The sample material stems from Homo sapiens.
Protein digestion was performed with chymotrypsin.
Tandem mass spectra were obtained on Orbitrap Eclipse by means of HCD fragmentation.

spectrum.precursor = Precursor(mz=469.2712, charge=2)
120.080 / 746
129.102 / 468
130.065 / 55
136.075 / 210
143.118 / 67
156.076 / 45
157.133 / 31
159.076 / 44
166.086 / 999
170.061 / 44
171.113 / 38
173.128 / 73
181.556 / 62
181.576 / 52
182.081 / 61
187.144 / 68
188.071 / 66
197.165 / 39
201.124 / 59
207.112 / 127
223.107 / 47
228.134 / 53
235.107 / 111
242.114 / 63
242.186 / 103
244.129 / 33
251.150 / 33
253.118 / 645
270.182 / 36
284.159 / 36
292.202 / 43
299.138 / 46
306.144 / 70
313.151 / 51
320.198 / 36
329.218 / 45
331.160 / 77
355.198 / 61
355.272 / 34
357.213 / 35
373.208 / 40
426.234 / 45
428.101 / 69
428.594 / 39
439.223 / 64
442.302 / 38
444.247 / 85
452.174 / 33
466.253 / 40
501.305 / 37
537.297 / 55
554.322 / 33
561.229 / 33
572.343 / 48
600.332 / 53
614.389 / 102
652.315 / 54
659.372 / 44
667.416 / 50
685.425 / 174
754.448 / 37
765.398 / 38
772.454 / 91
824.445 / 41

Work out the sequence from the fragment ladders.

The precursor's neutral mass is 936.528 Da, given m/z 469.2712 and charge 2+.

y series from the C-terminal end, starting value H2O + H+ (19.018):
y1 166.086: +147.068 = F
y2 253.118: +87.032 = S
y? 824.445: +571.327 = an unassigned stretch
From the final y ion to the whole peptide (MH+): 113.09 = L/I

The b ladder begins at 1.007 (a proton) and is read from the N-terminus:
b2 242.186: +241.179 = a gap (could be K + L/I, in either order)
b3 355.272: +113.086 = L/I
b4 442.302: +87.030 = S
b6 614.389: +172.087 = a gap (could be A + T, in either order)
b7 685.425: +71.036 = A
b8 772.454: +87.029 = S
Taking water and the last b ion from MH+ leaves 147.07 = F

Between the cleavages of b 242.186 and y 824.445, by the precursor mass: 128.09 = K

Combined: LKLS[172.087 Da]ASF. These steps give only the mass of each gap. Mass does not tell L from I, so L stands for either.

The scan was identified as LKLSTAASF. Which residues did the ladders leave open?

The gap of 172.087 is TA, calculated 172.085.
The peptide's calculated mass is 936.528 Da.

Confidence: 99%
Fragment matches: y1 at 166.086 | y2 at 253.118 | y8 at 824.445 | b2 at 242.186 | b3 at 355.272 | b4 at 442.302 | b6 at 614.389 | b7 at 685.425 | b8 at 772.454 | y2-18 at 235.107 | y3-18 at 306.144 | b7-18 at 667.416 | b8-18 at 754.448 | AS internal at 159.076 | LS-28 internal at 173.128 | LS internal at 201.124 | TAA internal at 244.129 | KLS internal at 329.218 | STAA internal at 331.160 | LSTA internal at 373.208 | imm(F) at 120.080